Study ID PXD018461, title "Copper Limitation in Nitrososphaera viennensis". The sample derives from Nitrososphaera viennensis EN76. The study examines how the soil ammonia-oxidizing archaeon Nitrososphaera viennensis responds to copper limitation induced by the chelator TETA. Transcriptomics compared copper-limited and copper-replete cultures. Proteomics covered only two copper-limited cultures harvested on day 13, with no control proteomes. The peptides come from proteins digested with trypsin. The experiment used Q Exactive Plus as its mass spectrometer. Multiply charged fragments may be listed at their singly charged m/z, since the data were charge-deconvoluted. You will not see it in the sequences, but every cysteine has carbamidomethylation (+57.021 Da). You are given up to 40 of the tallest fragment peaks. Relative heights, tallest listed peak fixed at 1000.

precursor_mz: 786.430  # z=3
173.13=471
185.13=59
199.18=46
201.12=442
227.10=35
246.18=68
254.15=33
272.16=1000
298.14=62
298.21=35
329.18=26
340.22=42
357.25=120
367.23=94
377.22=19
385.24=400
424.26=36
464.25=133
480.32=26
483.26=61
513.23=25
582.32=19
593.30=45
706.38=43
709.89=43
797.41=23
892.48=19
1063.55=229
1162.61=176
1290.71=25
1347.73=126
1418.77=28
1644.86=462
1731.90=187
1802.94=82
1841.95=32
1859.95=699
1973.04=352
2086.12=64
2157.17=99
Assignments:
272.16  b3
1859.95  y19
173.13  a2
1644.86  y16
201.12  b2
385.24  b4
1973.04  y20
1063.55  y10
1731.90  y17
1162.61  y11
464.25  y4
1347.73  y13
357.25  a4
2157.17  y22
367.23  b4-H2O
1802.94  y18
246.18  y2
2086.12  y21
298.14  int(PEA)
483.26  int(PEAGK)
185.13  int(IA)
593.30  y5
709.89  y14++
706.38  y6
298.21  int(IAL)
227.10  int(PE)
254.15  b3-H2O
1841.95  y19-H2O
1418.77  y14
329.18  int(IGAS)
480.32  b5-H2O
1290.71  y12
892.48  y8
377.22  y3
Sequence: SIALIGASPEAGKVGNSVLESMVK (99%)
Formula: C102H177N27O34S; Calculated monoisotopic mass: 2356.2672 Da; Intensity explained: 97%; Bond coverage: 18 of 23; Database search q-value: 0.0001; Protein: CoA-binding protein (NVIE_003120, A0A060HMT2); Position in protein: 258-281; Observed mass: 2356.268 Da